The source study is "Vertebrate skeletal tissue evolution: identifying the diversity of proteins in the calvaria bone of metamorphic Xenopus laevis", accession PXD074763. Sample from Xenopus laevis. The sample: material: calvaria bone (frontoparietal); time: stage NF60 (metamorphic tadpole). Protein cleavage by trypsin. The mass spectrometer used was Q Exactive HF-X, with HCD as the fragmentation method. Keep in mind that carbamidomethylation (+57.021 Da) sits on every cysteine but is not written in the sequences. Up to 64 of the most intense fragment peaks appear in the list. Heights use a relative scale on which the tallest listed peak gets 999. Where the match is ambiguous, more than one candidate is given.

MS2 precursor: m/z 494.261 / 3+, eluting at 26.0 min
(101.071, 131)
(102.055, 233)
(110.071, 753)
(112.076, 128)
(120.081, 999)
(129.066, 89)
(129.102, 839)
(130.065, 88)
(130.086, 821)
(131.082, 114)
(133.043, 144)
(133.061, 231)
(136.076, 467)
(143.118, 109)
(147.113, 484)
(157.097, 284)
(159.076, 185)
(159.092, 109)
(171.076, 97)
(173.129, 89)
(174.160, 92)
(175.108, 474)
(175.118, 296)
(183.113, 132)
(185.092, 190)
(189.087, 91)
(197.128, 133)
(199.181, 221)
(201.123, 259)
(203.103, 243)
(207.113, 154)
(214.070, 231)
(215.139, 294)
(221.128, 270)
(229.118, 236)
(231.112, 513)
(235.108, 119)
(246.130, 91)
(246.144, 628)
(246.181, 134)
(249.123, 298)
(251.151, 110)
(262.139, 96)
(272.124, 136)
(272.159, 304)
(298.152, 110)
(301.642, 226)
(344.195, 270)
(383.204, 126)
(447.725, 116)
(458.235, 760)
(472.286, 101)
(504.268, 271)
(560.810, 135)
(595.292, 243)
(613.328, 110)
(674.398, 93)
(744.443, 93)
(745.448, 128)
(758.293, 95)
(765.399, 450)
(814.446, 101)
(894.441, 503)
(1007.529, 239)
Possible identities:
  TTSAIIEGLHPGER, 0.99
Bond coverage: 8 of 13
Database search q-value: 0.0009
Measured neutral mass: 1479.761 Da
Peak identities: 175.118: y1, 458.235: y4, 595.292: y5, 298.152: y5^2, 765.399: y7, 383.204: y7^2, 894.441: y8, 447.725: y8^2, 1007.529: y9, 504.268: y9^2, 203.103: b2, 560.810: b11^2, 185.092: b2-H2O, 272.124: b3-H2O, 175.108: a2, 262.139: a3, 272.159: int SAI, 102.055: E immonium, 110.071: H immonium